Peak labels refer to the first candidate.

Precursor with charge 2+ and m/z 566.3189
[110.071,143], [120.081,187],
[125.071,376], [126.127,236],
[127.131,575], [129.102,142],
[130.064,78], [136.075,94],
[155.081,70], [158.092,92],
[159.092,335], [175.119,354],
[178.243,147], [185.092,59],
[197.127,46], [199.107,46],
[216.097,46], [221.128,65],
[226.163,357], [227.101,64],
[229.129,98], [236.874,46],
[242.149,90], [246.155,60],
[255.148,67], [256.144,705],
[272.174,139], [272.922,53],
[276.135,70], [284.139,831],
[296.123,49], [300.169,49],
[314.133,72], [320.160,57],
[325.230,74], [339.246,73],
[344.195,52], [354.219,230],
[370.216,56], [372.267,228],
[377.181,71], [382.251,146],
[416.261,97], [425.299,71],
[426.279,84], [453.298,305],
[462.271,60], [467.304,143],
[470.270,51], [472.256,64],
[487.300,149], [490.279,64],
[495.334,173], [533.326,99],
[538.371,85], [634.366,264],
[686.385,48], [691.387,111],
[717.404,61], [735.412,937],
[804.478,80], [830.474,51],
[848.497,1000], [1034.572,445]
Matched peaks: 175.119 (y1 +R), 246.155 (y2 +A), 416.261 (y4 +GL), 487.300 (y5 +A), 634.366 (y6 +F), 735.412 (y7 +T), 848.497 (y8 +I), 1034.572 (y9 +W), 284.139 (b2 +PW), 158.092 (y1-NH3), 229.129 (y2-NH3), 470.270 (y5-NH3), 717.404 (y7-H2O), 256.144 (a2), 242.149 (internal AGL), 272.174 (internal WI-CO), 276.135 (internal FAG), 300.169 (internal WI), 320.160 (internal TFA), 377.181 (internal TFAG), 120.081 (Imm-F), 159.092 (Imm-W)
Top hit: PWITFAGLAR [very strong]
Mods: none
Elemental formula: C55H82N14O12
Calculated monoisotopic mass: 1130.6237 Da
Precursor mass error: -0.4 ppm
Bond coverage: 8 of 9
Protein match: TIGR03560 family F420-dependent LLM class oxidoreductase (KCV87_13735, A0AA45LC46)
Location: 54-63
Protein's organism: Actinosynnema pretiosum
Precursor neutral mass: 1130.623 Da
Specificity: one end was not made by the enzyme
Residues whose order the peaks leave open: G7-L8

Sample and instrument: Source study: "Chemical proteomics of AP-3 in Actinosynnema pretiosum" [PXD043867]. The specimen is from Actinosynnema pretiosum. Experimental condition: strain: ATCC 31280; material: mycelium cell lysate; genotype: wild type; extract: photoaffinity probe pull-down, streptavidin enrichment; tmt mix: dead-YNE control probe (126) and QG-YNE AP-3 probe (127). Peptides were generated by digestion with trypsin. The instrument in this experiment was Orbitrap Fusion Lumos; ions were fragmented by HCD.